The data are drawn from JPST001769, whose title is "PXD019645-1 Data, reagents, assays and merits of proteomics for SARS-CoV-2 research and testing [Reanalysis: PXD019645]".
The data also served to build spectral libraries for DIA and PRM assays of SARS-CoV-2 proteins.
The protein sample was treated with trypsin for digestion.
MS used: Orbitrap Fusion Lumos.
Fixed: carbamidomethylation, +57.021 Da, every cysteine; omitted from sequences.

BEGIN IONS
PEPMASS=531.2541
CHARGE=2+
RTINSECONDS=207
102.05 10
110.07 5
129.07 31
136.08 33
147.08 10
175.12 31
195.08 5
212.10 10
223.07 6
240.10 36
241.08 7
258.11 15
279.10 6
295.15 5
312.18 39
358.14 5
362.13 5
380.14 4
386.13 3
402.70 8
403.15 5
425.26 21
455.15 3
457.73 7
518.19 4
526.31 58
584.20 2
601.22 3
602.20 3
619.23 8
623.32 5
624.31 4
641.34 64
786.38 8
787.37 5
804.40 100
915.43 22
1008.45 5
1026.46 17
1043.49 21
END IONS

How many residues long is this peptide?
8 residues long.

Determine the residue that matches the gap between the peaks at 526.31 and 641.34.
Delta = 115.03; match: aspartate (D) (residue mass 115.03).

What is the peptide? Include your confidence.
1. EQYDTIHR (confident)

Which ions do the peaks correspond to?
- 102.05: a1
- 110.07: immonium H
- 136.08: immonium Y
- 175.12: y1
- 240.10: b2-H2O
- 241.08: b2-NH3
- 258.11: b2
- 279.10: int(YD)
- 295.15: y2-NH3
- 312.18: y2
- 362.13: int(YDT-H2O)
- 380.14: int(YDT)
- 402.70: y6^2+
- 425.26: y3
- 457.73: y7-H2O^2+
- 518.19: b4-H2O
- 526.31: y4
- 619.23: b5-H2O
- 623.32: y5-H2O
- 624.31: y5-NH3
- 641.34: y5
- 786.38: y6-H2O
- 787.37: y6-NH3
- 804.40: y6
- 915.43: y7-NH3

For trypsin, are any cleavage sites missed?
Missed sites: 0.

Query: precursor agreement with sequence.
The deviation from the calculated m/z of 531.2542 is -0.1 ppm.

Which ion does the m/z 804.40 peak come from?
The ion at m/z 804.40 is y6, corresponding to the last 6 residues (YDTIHR), charge 1+.

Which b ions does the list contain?
b2.